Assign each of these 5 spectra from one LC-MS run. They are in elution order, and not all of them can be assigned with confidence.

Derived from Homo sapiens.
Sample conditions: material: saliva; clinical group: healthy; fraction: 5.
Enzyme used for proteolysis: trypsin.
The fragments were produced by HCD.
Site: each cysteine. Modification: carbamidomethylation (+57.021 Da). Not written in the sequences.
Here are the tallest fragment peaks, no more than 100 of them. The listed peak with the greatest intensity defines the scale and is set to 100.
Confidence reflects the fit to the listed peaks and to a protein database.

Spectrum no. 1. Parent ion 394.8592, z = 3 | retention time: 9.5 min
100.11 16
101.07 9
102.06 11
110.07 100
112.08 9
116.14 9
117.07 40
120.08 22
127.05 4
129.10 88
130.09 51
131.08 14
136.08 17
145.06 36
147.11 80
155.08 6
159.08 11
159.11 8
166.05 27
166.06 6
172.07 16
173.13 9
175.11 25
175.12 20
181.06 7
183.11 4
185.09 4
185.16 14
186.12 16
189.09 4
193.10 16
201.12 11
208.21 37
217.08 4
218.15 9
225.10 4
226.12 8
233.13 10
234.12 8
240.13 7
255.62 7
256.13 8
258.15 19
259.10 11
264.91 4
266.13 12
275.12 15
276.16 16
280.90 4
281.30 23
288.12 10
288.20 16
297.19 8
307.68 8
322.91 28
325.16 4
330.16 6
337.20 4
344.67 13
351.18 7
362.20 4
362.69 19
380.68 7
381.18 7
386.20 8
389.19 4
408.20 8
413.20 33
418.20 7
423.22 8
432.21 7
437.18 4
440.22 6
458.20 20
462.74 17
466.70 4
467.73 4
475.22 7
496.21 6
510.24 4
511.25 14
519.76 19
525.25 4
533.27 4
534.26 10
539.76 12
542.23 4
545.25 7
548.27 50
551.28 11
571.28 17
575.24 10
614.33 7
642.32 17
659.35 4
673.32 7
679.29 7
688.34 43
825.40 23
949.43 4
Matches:
#1 SGNVHHQFQ[Deamidated]K: secure
Explained intensity: 55%
Ion assignments: 101.07 Q immonium | 110.07 H immonium | 117.07 a2 | 120.08 F immonium | 127.05 b2-H2O | 129.10 y1-H2O | 130.09 y1-NH3 | 145.06 b2 | 147.11 y1 | 172.07 int. GN | 258.15 y2-H2O | 259.10 b3 | 266.13 int. HQ | 275.12 int. HH | 276.16 y2 | 344.67 y5^2 | 351.18 int. NVH | 380.68 b7^2 | 389.19 precursor-NH3^3 | 408.20 int. GNVH | 413.20 y6^2 | 423.22 y3 | 462.74 y7^2 | 511.25 y8-NH3^2 | 519.76 y8^2 | 533.27 y4-H2O | 534.26 y4-NH3 | 539.76 y9-NH3^2 | 542.23 int. HQFQ[Deamidated] | 548.27 y9^2 | 551.28 y4 | 688.34 y5 | 825.40 y6

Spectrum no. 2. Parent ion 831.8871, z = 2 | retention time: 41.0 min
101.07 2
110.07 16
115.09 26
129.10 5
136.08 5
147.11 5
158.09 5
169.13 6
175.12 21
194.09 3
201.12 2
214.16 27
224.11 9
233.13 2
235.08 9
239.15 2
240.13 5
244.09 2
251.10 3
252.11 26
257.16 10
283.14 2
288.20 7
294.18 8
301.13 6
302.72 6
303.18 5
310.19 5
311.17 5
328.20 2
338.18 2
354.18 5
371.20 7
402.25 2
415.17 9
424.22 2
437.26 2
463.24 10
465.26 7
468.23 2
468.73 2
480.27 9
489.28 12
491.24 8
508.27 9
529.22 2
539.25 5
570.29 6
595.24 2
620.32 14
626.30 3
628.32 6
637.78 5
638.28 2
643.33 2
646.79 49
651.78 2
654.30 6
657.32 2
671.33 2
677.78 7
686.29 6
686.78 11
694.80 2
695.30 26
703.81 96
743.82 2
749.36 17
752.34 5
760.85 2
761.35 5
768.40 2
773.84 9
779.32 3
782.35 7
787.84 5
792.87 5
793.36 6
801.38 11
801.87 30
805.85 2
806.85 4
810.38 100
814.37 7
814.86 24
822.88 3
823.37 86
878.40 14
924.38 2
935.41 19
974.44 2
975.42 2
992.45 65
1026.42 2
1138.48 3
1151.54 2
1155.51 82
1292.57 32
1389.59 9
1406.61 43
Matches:
#1 VR[Deamidated]NHYNEEMSNLR: secure
Explained intensity: 63%; From protein: Desmoplakin (DSP, P15924)
Ion assignments: 110.07 H immonium | 136.08 Y immonium | 158.09 y1-NH3 | 175.12 y1 | 224.11 int. NH-CO | 239.15 b2-H2O | 240.13 b2-NH3 | 244.09 int. NE | 252.11 int. NH | 257.16 b2 | 288.20 y2 | 301.13 int. HY | 354.18 b3-NH3 | 371.20 b3 | 402.25 y3 | 415.17 int. NHY | 480.27 a4 | 489.28 y4 | 491.24 b4-NH3 | 508.27 b4 | 529.22 int. NHYN | 620.32 y5 | 637.78 y10-H2O^2 | 638.28 y10-NH3^2 | 643.33 a5 | 646.79 y10^2 | 654.30 b5-NH3 | 671.33 b5 | 694.80 y11-H2O^2 | 695.30 y11-NH3^2 | 703.81 y11^2 | 749.36 y6 | 773.84 y12-NH3^2 | 782.35 y12^2 | 822.88 precursor-H2O^2 | 823.37 precursor-NH3^2 | 878.40 y7 | 974.44 y8-H2O | 975.42 y8-NH3 | 992.45 y8 | 1026.42 b8-NH3 | 1138.48 y9-NH3 | 1155.51 y9 | 1292.57 y10 | 1389.59 y11-NH3 | 1406.61 y11

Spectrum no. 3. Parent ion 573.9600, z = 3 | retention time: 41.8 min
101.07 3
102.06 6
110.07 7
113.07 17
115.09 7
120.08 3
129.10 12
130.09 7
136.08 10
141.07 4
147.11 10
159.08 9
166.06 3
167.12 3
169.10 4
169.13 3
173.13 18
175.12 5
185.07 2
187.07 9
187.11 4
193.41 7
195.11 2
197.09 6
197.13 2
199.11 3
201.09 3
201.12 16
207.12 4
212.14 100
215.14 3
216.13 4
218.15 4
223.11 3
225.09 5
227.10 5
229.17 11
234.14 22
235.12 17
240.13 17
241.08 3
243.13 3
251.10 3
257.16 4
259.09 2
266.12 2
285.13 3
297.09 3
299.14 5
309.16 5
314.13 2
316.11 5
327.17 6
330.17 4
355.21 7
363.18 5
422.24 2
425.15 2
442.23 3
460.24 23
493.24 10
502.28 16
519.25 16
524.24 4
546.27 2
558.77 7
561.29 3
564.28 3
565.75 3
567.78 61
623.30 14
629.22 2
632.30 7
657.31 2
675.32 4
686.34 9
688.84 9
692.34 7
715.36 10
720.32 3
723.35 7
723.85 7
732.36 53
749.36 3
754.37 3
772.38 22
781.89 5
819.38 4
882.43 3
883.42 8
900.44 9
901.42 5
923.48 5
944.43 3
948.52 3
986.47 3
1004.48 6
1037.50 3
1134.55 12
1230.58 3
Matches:
#1 R[Deamidated]VSLEPHQGPGTPESK: secure
Explained intensity: 60%; From protein: Nuclear mitotic apparatus protein 1 (NUMA1, Q14980)
Ion assignments: 101.07 Q immonium | 102.06 E immonium | 110.07 H immonium | 120.08 b2-H2O^2 | 129.10 y1-H2O | 130.09 y1-NH3 | 141.07 int. GT-H2O | 147.11 y1 | 159.08 int. GT | 169.10 int. VS-H2O | 173.13 int. SL-CO | 187.11 int. VS | 199.11 int. TP | 201.12 int. SL | 207.12 int. PH-CO | 215.14 int. LE-CO | 216.13 y2-H2O | 227.10 int. EP | 229.17 a2 | 234.14 y2 | 235.12 int. PH | 240.13 b2-NH3 | 243.13 int. LE | 257.16 b2 | 266.12 int. HQ | 314.13 int. PES | 327.17 b3-NH3 | 330.17 int. SLE | 363.18 int. PHQ | 442.23 y4-H2O | 460.24 y4 | 519.25 y10^2 | 558.77 y11-H2O^2 | 561.29 y5 | 567.78 y11^2 | 623.30 y12-H2O^2 | 632.30 y12^2 | 688.84 y13^2 | 715.36 y7 | 723.35 y14-H2O^2 | 723.85 y14-NH3^2 | 732.36 y14^2 | 754.37 y8-H2O | 772.38 y8 | 781.89 y15^2 | 882.43 y9-H2O | 883.42 y9-NH3 | 900.44 y9 | 1037.50 y10 | 1134.55 y11

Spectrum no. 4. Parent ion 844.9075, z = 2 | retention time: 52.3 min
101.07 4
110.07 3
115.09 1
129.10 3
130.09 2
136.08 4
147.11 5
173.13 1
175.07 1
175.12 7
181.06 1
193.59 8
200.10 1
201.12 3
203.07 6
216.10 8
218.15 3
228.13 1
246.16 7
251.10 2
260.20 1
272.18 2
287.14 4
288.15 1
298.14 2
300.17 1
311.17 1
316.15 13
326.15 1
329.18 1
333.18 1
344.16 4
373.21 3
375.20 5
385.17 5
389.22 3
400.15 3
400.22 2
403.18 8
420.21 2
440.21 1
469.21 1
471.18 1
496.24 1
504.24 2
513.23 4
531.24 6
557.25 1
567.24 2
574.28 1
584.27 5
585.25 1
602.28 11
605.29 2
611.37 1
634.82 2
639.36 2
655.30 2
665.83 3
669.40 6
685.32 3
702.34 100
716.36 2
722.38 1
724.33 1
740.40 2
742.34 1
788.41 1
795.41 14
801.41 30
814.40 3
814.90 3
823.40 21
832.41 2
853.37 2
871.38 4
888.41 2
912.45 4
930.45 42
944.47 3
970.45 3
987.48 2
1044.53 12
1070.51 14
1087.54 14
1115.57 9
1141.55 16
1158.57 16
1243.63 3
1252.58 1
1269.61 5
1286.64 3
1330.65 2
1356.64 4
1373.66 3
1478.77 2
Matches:
#1 SDLSQAR[Deamidated]EVPTEEAR: secure
Explained intensity: 70%; From protein: Ras-related protein Rab-25 (RAB25, P57735)
Ion assignments: 101.07 Q immonium | 173.13 int. LS-CO | 175.07 a2 | 175.12 y1 | 200.10 int. QA | 201.12 int. LS | 203.07 b2 | 216.10 int. SQ | 246.16 y2 | 287.14 int. R[Deamidated]E | 288.15 a3 | 298.14 b3-H2O | 311.17 int. LSQ-H2O | 316.15 b3 | 329.18 int. LSQ | 375.20 y3 | 385.17 b4-H2O | 400.22 int. LSQA | 403.18 b4 | 504.24 y4 | 513.23 b5-H2O | 531.24 b5 | 574.28 a6 | 584.27 b6-H2O | 585.25 b6-NH3 | 602.28 b6 | 605.29 y5 | 634.82 y11-H2O^2 | 685.32 y6-NH3 | 702.34 y6 | 742.34 b7-NH3 | 801.41 y7 | 871.38 b8-NH3 | 888.41 b8 | 912.45 y8-H2O | 930.45 y8 | 970.45 b9-NH3 | 987.48 b9 | 1070.51 y9-NH3 | 1087.54 y9 | 1141.55 y10-NH3 | 1158.57 y10 | 1269.61 y11-NH3 | 1286.64 y11 | 1356.64 y12-NH3 | 1373.66 y12

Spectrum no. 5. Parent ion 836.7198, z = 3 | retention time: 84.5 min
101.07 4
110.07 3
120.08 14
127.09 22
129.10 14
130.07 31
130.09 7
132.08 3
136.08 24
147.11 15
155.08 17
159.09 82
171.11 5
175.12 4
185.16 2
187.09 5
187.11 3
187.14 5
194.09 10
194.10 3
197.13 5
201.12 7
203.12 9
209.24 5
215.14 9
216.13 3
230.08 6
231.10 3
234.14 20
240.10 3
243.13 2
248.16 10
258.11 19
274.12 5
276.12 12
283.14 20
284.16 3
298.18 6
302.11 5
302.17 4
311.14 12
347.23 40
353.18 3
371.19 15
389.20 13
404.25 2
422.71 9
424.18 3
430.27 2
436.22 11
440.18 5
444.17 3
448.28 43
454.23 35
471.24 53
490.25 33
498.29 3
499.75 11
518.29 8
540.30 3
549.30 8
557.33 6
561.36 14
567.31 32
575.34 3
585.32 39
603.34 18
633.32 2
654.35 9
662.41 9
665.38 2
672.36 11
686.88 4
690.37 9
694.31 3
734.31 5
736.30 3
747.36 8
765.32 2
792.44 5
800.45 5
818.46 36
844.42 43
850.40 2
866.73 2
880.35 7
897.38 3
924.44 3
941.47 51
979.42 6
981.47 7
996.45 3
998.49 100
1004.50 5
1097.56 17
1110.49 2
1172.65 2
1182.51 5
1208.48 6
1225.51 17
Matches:
#1 [Carbamyl]-YFENGKDVNDWVGPPNDNGVTK: uncertain
#2 YFENGK[Carbamyl]DVNDWVGPPNDNGVTK: uncertain
Localization is not certain.
Ion assignments (best match): 120.08 F immonium | 127.09 int. GP-CO | 129.10 y1-H2O | 130.09 y1-NH3 | 136.08 Y immonium | 147.11 y1 | 155.08 int. GP | 159.09 W immonium | 201.12 int. VT | 230.08 int. ND | 248.16 y2 | 274.12 int. DW-CO | 302.11 int. DW | 347.23 y3 | 404.25 y4 | 422.71 y8^2 | 424.18 int. PPND | 440.18 b7-H2O^2 | 444.17 int. DVND | 471.24 y9^2 | 499.75 y10^2 | 518.29 y5 | 633.32 y6 | 747.36 y7 | 765.32 b6-NH3 | 844.42 y8 | 880.35 b7-NH3 | 897.38 b7 | 924.44 y9-NH3 | 941.47 y9 | 979.42 b8-NH3 | 981.47 y10-NH3 | 996.45 b8 | 998.49 y10 | 1097.56 y11 | 1110.49 b9 | 1208.48 b10-NH3 | 1225.51 b10